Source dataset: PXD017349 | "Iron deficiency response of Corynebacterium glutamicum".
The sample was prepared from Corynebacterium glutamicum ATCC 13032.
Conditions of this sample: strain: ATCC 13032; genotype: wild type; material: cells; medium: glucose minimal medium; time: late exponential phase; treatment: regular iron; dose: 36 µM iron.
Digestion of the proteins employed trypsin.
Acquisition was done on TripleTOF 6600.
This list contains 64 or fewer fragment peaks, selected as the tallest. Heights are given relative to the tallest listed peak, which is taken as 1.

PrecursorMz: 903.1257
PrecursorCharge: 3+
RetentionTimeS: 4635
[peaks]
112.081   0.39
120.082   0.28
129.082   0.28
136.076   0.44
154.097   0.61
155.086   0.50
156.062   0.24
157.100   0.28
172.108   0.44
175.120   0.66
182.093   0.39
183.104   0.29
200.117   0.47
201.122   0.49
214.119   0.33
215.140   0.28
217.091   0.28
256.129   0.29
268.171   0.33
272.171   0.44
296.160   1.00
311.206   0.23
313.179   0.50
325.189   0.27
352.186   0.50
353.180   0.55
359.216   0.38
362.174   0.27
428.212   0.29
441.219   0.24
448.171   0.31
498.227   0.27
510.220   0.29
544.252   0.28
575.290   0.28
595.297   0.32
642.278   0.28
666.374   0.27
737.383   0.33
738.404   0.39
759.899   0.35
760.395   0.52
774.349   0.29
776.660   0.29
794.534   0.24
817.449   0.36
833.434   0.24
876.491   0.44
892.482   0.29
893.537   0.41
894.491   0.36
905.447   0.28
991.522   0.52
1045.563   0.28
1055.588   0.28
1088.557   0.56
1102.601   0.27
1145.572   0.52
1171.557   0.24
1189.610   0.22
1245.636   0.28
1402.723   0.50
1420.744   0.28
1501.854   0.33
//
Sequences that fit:
- QALGLEDTVFDVNVTPDRGYALSAR: 0.60
Precursor neutral mass: 2706.355 Da
Peak identities: y1 (175.120) | y7 (737.383) | y14 2+ (759.899) | y10-NH3 (1088.557) | y11-NH3 (1189.610) | y13-NH3 (1402.723) | y23-H2O 2+ (1245.636) | b2-H2O (182.093) | b3-NH3 (296.160) | b4-NH3 (353.180) | b6-NH3 (595.297) | b11-H2O (1171.557) | a2 (172.108) | int. VFD (362.174) | int. DVNV (428.212) | immonium F (120.082) | immonium Y (136.076) | y14 2+ iso1 (760.395)